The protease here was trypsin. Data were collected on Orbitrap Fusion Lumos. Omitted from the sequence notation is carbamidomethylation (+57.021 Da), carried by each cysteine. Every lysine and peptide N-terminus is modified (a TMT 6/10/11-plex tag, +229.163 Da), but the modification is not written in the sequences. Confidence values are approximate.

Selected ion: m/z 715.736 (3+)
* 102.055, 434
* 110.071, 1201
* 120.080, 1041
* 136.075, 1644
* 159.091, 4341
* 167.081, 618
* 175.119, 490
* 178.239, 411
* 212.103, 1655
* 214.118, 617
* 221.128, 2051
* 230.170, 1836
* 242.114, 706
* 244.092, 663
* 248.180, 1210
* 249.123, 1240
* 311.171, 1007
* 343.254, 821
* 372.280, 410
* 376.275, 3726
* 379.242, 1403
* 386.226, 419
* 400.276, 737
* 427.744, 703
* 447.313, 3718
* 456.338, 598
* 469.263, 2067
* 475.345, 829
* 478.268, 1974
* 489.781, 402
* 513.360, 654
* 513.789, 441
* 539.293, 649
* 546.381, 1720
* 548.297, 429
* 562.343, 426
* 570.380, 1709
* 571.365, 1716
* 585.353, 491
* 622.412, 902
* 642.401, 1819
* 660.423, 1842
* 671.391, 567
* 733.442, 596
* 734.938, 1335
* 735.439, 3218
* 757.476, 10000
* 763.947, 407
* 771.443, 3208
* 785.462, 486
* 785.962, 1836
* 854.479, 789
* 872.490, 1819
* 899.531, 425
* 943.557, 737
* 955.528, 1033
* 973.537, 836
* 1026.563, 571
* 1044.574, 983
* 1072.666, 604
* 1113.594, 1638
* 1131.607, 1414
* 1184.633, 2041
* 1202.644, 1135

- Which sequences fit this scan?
  LIDAETTASAWPNVAK
ID confidence: 99%

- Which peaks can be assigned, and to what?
  757.476	y5
159.091	imm W
376.275	y1
447.313	y2
771.443	b5
1184.633	b10-H2O
660.423	y4
230.170	intact tag
642.401	b4
872.490	b6
546.381	y3
571.365	b3
212.103	int PN
1113.594	b9-H2O
1131.607	b9
379.242	y5²⁺
1202.644	b10
955.528	b7-H2O
311.171	int PNV
1044.574	b8
973.537	b7
343.254	b1
854.479	b6-H2O
943.557	y6
214.118	int NV
456.338	b2
1026.563	b8-H2O
102.055	imm E

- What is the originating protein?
  Triokinase/FMN cyclase (TKFC, A0ABI8AB51), residues 326 to 341.

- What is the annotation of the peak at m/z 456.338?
  The peak at m/z 456.338 is the ion b2, which here means the first 2 residues (LI), charge 1+.